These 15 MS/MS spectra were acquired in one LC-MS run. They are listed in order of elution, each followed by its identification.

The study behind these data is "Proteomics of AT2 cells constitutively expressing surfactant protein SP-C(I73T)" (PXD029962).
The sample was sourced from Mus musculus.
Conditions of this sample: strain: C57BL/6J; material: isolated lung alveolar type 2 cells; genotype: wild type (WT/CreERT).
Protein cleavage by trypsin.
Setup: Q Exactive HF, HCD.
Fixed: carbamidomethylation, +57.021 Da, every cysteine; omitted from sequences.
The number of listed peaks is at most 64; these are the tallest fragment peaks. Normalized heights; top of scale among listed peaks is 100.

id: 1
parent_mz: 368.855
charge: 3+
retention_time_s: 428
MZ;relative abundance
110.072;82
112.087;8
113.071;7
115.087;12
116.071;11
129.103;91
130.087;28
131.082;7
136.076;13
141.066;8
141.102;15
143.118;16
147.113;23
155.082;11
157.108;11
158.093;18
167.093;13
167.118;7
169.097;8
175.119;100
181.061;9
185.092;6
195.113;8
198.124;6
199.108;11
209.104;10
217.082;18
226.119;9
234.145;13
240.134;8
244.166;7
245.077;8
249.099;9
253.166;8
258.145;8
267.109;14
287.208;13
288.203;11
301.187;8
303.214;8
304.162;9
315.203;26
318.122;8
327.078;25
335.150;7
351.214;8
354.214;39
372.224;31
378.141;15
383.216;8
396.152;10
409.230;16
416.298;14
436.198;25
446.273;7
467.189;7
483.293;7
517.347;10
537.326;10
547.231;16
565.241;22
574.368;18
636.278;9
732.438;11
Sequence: KAATPAETCR (confidence 99%)
Peak labels: 175.119 y1; 335.150 y2; 436.198 y3; 565.241 y4; 636.278 y5; 372.224 b4; 157.108 y1-H2O; 158.093 y1-NH3; 318.122 y2-NH3; 547.231 y4-H2O; 253.166 b3-H2O; 354.214 b4-H2O; 112.087 immonium R-NH3
Probably co-isolated: KDEGTGTLRK, charge 3, m/z 368.87; its peaks: 147.113 y1; 303.214 y2; 416.298 y3; 517.347 y4; 574.368 y5; 732.438 y7

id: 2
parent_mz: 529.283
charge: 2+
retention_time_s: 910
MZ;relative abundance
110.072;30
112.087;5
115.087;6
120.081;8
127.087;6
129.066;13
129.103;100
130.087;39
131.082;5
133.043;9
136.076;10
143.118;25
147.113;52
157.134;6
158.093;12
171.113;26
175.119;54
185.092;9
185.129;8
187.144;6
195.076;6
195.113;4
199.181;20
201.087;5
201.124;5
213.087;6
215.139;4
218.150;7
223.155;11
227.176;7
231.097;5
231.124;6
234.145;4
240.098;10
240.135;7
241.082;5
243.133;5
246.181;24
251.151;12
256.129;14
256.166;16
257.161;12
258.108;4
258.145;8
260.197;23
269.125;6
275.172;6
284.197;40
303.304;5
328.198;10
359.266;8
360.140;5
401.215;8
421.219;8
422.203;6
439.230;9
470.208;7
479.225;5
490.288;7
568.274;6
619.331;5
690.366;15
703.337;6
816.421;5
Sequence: [-17.0265]-QQKAETELK (confidence 99%)
Peak labels: 147.113 y1; 260.197 y2; 490.288 y4; 619.331 y5; 690.366 y6; 240.098 b2; 439.230 b4; 568.274 b5; 129.103 y1-H2O; 130.087 y1-NH3; 421.219 b4-H2O; 422.203 b4-NH3; 328.198 internal-QKA; 360.140 internal-ETE

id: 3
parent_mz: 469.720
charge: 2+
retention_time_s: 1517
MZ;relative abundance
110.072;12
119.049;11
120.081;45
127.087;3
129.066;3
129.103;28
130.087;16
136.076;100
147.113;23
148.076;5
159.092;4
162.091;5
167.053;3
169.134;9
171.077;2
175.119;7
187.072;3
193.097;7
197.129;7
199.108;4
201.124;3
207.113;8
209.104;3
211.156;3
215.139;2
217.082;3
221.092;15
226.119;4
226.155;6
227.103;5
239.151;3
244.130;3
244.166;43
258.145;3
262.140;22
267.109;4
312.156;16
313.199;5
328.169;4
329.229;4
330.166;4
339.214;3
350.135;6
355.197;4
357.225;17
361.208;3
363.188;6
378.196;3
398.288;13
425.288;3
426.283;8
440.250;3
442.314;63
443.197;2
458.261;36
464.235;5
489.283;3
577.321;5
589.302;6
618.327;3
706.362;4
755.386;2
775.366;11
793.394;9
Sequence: YGEMPVDK (confidence 99%)
Peak labels: 147.113 y1; 262.140 y2; 361.208 y3; 458.261 y4; 589.302 y5; 775.366 y7; 221.092 b2; 350.135 b3; 129.103 y1-H2O; 130.087 y1-NH3; 244.130 y2-H2O; 440.250 y4-H2O; 193.097 a2; 312.156 internal-PVD; 328.169 internal-MPV; 443.197 internal-MPVD; 136.076 immonium Y

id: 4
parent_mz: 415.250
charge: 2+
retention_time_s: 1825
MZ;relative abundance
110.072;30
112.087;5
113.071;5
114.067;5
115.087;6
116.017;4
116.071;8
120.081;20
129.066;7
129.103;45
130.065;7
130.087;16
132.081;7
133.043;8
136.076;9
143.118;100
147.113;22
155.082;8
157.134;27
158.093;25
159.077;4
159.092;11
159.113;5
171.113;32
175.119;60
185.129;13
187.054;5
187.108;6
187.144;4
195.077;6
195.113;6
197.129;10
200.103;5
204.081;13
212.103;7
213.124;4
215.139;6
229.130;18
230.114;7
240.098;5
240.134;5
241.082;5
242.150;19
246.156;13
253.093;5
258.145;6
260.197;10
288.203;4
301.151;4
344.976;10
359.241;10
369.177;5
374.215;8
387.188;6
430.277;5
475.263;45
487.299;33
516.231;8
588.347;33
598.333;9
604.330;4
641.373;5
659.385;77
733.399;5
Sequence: GIALTQAR (confidence 99%)
Peak labels: 175.119 y1; 246.156 y2; 374.215 y3; 475.263 y4; 588.347 y5; 659.385 y6; 171.113 b2; 242.150 b3; 158.093 y1-NH3; 229.130 y2-NH3; 641.373 y6-H2O; 143.118 a2; 157.134 internal-IA-CO; 185.129 internal-IA; 187.144 internal-LT-CO; 197.129 internal-LT-H2O; 200.103 internal-QA; 212.103 internal-TQ-H2O; 215.139 internal-LT; 230.114 internal-TQ; 301.151 internal-TQA; 112.087 immonium R-NH3

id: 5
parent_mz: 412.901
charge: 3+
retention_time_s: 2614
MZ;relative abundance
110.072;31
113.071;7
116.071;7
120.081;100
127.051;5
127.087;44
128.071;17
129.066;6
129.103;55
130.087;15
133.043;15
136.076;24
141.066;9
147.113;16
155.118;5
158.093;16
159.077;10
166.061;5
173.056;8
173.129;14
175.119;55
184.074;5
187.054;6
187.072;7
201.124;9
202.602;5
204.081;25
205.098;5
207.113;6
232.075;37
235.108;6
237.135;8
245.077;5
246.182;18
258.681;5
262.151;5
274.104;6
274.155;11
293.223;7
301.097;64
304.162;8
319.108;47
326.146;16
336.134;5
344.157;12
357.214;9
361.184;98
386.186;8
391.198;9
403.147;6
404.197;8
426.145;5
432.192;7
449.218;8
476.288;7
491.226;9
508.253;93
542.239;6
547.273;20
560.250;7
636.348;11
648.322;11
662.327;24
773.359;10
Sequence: LKYALTGDEVK (confidence 90%)
Peak labels: 147.113 y1; 246.182 y2; 547.273 y5; 648.322 y6; 476.288 b4; 129.103 y1-H2O; 130.087 y1-NH3; 357.214 y3-H2O; 136.076 immonium Y

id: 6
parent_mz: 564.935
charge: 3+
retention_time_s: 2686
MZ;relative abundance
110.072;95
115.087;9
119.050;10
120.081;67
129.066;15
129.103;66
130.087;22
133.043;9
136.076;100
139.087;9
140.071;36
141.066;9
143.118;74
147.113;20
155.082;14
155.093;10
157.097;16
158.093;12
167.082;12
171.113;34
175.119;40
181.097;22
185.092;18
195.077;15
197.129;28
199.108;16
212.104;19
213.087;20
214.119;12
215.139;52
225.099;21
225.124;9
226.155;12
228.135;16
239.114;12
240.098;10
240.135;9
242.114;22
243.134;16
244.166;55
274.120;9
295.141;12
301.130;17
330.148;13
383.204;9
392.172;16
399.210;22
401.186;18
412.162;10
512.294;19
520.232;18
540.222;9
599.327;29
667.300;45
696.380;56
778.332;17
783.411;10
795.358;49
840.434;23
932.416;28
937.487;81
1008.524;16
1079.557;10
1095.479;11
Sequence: ELVQQYHQFQCGR (confidence 99%)
Peak labels: 175.119 y1; 392.172 y3; 520.232 y4; 667.300 y5; 795.358 y6; 932.416 y7; 1095.479 y8; 243.134 b2; 158.093 y1-NH3; 778.332 y6-NH3; 225.124 b2-H2O; 215.139 a2; 110.072 immonium H; 120.081 immonium F; 133.043 immonium C(cam); 136.076 immonium Y
Probably co-isolated: AVNPTMAAPGSPSLSHR, charge 3, m/z 564.96; its peaks: 171.113 b2; 399.210 y3; 512.294 y4; 599.327 y5; 696.380 y6; 783.411 y7; 840.434 y8; 937.487 y9; 1008.524 y10; 1079.557 y11

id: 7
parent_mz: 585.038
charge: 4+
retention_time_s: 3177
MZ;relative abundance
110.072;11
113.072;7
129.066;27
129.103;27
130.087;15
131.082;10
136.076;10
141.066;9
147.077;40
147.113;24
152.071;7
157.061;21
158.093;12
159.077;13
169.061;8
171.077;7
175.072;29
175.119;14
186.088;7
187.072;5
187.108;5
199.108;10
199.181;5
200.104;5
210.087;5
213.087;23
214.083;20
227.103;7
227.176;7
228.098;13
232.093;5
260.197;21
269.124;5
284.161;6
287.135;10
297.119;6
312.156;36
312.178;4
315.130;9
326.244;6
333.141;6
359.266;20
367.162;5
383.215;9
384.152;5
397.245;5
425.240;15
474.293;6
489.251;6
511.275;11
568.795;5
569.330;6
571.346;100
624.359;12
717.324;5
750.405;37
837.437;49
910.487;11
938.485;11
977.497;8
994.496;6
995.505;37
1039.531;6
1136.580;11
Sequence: NAGEIGEMKDGVPEGTQLQAHR (confidence 90%)
Peak labels: 175.119 y1; 312.178 y2; 383.215 y3; 511.275 y4; 624.359 y5; 910.487 y8; 1039.531 y9; 1136.580 y10; 568.795 y10++; 186.088 b2; 169.061 b2-NH3; 158.093 a2; 110.072 immonium H

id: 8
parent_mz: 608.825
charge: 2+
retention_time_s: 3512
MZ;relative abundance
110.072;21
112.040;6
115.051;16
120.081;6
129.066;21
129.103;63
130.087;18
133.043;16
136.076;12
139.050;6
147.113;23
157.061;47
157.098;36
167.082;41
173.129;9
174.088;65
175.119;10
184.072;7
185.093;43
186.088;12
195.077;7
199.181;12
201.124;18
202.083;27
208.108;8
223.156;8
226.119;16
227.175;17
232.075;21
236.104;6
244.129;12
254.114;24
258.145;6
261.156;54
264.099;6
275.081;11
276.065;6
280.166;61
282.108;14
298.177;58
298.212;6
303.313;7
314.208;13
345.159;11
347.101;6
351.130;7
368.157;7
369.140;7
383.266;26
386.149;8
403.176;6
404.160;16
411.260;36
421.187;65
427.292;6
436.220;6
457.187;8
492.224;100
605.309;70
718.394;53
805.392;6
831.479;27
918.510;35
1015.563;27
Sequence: NSPSLLIACNK (confidence 99%)
Peak labels: 147.113 y1; 261.156 y2; 421.187 y3; 492.224 y4; 605.309 y5; 718.394 y6; 831.479 y7; 918.510 y8; 1015.563 y9; 202.083 b2; 129.103 y1-H2O; 130.087 y1-NH3; 244.129 y2-NH3; 403.176 y3-H2O; 404.160 y3-NH3; 184.072 b2-H2O; 282.108 b3-NH3; 368.157 b4-H2O; 369.140 b4-NH3; 174.088 a2; 157.098 internal-SP-CO; 167.082 internal-SP-H2O; 173.129 internal-SL-CO; 185.093 internal-SP; 199.181 internal-LL-CO; 201.124 internal-SL; 227.175 internal-LL; 232.075 internal-AC; 275.081 internal-CN; 280.166 internal-PSL-H2O; 298.177 internal-PSL; 298.212 internal-LIA; 314.208 internal-SLL; 345.159 internal-IAC; 411.260 internal-PSLL; 427.292 internal-SLLI; 133.043 immonium C(cam)

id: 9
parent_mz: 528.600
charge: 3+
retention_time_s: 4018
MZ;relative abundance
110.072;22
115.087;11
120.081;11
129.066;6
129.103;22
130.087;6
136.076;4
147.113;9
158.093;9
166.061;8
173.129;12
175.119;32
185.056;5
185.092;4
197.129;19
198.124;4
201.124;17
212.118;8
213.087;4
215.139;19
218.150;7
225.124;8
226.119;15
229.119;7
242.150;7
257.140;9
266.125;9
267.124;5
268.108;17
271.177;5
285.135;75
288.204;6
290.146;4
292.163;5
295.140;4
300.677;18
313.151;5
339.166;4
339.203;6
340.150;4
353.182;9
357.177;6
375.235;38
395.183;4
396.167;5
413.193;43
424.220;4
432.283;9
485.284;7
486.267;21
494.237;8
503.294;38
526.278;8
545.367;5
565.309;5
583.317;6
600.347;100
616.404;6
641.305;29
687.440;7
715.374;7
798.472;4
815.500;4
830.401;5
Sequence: FHQLDIDDPQSIR (confidence 99%)
Peak labels: 175.119 y1; 288.204 y2; 375.235 y3; 503.294 y4; 600.347 y5; 300.677 y5++; 715.374 y6; 830.401 y7; 285.135 b2; 413.193 b3; 526.278 b4; 641.305 b5; 158.093 y1-NH3; 271.177 y2-NH3; 485.284 y4-H2O; 486.267 y4-NH3; 583.317 y5-NH3; 292.163 y5-NH3++; 267.124 b2-H2O; 395.183 b3-H2O; 396.167 b3-NH3; 257.140 a2; 173.129 internal-SI-CO; 185.092 internal-DP-CO; 198.124 internal-PQ-CO; 201.124 internal-SI; 213.087 internal-DP; 226.119 internal-PQ; 229.119 internal-LD; 242.150 internal-QL; 266.125 internal-HQ; 295.140 internal-PQS-H2O; 313.151 internal-PQS; 357.177 internal-QLD; 494.237 internal-HQLD; 110.072 immonium H; 120.081 immonium F
Probably co-isolated: EIQAALTLAK, charge 2, m/z 529.32; its peaks: 147.113 y1; 218.150 y2; 432.283 y4; 545.367 y5; 616.404 y6; 687.440 y7; 815.500 y8

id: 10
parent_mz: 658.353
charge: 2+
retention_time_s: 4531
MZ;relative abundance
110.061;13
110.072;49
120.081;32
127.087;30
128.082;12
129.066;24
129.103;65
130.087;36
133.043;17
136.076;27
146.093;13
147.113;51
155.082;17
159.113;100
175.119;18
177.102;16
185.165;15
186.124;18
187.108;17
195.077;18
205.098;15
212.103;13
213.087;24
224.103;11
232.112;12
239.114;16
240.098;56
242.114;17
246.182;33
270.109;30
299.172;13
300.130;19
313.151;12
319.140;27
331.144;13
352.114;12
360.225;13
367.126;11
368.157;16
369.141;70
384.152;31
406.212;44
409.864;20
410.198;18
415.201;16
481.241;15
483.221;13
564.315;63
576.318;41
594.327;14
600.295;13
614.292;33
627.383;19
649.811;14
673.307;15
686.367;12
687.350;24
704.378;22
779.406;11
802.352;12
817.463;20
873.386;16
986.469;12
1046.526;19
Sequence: QQELIQGICVK (confidence 90%)
Peak labels: 147.113 y1; 246.182 y2; 406.212 y3; 576.318 y5; 704.378 y6; 817.463 y7; 594.327 y10++; 129.103 y1-H2O; 130.087 y1-NH3; 687.350 y6-NH3; 239.114 b2-H2O; 240.098 b2-NH3; 368.157 b3-H2O; 369.141 b3-NH3; 481.241 b4-H2O; 779.406 b7-H2O; 299.172 internal-IQG; 331.144 internal-GIC; 133.043 immonium C(cam)

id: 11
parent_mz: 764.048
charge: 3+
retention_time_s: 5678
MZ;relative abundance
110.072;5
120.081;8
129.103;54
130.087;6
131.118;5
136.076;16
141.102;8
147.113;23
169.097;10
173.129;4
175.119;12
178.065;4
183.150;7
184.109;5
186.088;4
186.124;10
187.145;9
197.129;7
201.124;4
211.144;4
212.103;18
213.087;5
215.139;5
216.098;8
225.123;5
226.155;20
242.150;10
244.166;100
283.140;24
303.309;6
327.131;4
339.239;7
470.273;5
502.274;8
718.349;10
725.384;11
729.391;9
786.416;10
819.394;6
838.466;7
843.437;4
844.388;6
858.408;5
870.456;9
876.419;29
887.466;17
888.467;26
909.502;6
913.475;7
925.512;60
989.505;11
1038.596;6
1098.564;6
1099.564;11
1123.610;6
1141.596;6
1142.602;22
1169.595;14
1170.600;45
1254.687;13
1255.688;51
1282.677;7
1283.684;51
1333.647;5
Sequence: LQECIAELSQQLGTSEQAQR with an M+1 precursor (confidence 90%)
Peak labels: 175.119 y1; 502.274 y4; 718.349 y6; 819.394 y7; 876.419 y8; 989.505 y9; 242.150 b2; 844.388 b7; 858.408 y8-H2O; 225.123 b2-NH3

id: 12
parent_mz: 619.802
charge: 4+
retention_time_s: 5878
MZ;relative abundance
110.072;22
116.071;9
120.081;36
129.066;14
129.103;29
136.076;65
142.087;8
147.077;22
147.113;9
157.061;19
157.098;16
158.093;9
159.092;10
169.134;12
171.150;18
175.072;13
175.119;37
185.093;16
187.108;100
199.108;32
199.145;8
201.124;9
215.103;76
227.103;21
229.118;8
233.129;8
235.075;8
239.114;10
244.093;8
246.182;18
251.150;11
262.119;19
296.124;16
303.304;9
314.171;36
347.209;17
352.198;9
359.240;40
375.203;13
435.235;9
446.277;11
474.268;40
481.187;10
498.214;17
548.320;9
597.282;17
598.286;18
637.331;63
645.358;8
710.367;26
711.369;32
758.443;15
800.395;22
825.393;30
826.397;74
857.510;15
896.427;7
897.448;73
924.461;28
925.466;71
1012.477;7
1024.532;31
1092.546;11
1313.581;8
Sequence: SSSPEPVTHLKWDDPYYDIAR (confidence 99%)
Peak labels: 175.119 y1; 359.240 y3; 474.268 y4; 637.331 y5; 800.395 y6; 897.448 y7; 1012.477 y8; 1313.581 y10; 175.072 b2; 158.093 y1-NH3; 157.061 b2-H2O; 244.093 b3-H2O; 147.077 a2; 352.198 internal-THL; 435.235 internal-PVTH; 548.320 internal-PVTHL; 110.072 immonium H; 136.076 immonium Y; 159.092 immonium W
Probably co-isolated: DVVVDLVCYR, charge 2, m/z 619.32; its peaks: 215.103 b2; 314.171 b3; 498.214 y3; 597.282 y4; 710.367 y5; 825.393 y6; 924.461 y7

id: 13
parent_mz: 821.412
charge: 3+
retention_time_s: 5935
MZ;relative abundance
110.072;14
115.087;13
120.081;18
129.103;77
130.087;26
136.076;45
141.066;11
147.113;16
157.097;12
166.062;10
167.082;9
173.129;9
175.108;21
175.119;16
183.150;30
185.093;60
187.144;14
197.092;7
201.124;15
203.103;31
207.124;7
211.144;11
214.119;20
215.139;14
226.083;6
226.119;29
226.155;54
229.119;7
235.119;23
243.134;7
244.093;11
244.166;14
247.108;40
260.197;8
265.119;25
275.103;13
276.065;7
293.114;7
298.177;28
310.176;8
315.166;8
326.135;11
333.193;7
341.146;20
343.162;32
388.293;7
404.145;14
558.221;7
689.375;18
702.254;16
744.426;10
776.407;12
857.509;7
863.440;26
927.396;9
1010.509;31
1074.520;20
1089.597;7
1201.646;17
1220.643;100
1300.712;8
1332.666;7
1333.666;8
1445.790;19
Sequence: TTLPQDCSNPKPIFSSPFNGVR (confidence 90%)
Peak labels: 175.119 y1; 689.375 y6; 776.407 y7; 863.440 y8; 1010.509 y9; 1220.643 y11; 1445.790 y13; 203.103 b2; 185.093 b2-H2O; 298.177 b3-H2O; 175.108 a2; 341.146 internal-PQD; 702.254 internal-PQDCSN; 120.081 immonium F

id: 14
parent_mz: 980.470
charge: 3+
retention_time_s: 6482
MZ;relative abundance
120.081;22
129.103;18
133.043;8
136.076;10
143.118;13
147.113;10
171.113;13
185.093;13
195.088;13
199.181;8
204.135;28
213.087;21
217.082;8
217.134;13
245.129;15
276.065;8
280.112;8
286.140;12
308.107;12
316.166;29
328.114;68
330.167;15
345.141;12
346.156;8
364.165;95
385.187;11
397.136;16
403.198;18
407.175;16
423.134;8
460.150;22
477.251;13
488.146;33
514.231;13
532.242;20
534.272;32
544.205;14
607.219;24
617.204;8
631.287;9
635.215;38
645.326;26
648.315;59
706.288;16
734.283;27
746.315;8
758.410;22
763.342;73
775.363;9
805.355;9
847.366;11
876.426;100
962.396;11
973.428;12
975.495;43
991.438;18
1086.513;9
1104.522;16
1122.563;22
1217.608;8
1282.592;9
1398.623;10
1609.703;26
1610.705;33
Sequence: VADSSPFASELLIPDDCFVLDNGLCGK (confidence 99%)
Peak labels: 147.113 y1; 204.135 y2; 364.165 y3; 477.251 y4; 534.272 y5; 648.315 y6; 763.342 y7; 876.426 y8; 975.495 y9; 1122.563 y10; 1282.592 y11; 1609.703 y14; 805.355 y14++; 171.113 b2; 286.140 b3; 775.363 b8; 991.438 b10; 1104.522 b11; 1217.608 b12; 129.103 y1-H2O; 346.156 y3-H2O; 631.287 y6-NH3; 746.315 y7-NH3; 973.428 b10-H2O; 1086.513 b11-H2O; 143.118 a2; 185.093 internal-SP; 213.087 internal-PD; 217.082 internal-SE; 217.134 internal-PF-CO; 245.129 internal-PF; 276.065 internal-DC; 280.112 internal-CF-CO; 308.107 internal-CF; 316.166 internal-PFA; 328.114 internal-PDD; 330.167 internal-SEL; 403.198 internal-SPFA; 407.175 internal-CFV; 423.134 internal-DCF; 488.146 internal-PDDC; 532.242 internal-PFASE; 635.215 internal-PDDCF; 645.326 internal-PFASEL; 734.283 internal-PDDCFV; 120.081 immonium F; 133.043 immonium C(cam); 1610.705 y14 iso1

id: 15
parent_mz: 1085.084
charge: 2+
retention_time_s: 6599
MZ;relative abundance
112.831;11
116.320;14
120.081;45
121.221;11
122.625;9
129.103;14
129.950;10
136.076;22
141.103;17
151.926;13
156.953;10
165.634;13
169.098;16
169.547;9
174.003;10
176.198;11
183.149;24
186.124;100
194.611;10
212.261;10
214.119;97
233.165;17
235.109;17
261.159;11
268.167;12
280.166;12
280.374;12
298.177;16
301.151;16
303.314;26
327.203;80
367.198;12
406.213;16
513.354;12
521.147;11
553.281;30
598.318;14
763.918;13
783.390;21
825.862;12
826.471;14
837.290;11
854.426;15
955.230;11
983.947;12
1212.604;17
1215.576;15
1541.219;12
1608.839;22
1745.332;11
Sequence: NVLFSPISVSSALAMVFMGAK (confidence 90%)
Peak labels: 406.213 y4; 553.281 y5; 783.390 y7; 854.426 y8; 1212.604 y12; 1608.839 y16; 214.119 b2; 327.203 b3; 129.103 y1-H2O; 186.124 a2; 233.165 internal-LF-CO; 235.109 internal-FS; 261.159 internal-LF; 280.166 internal-SPI-H2O; 298.177 internal-SPI; 120.081 immonium F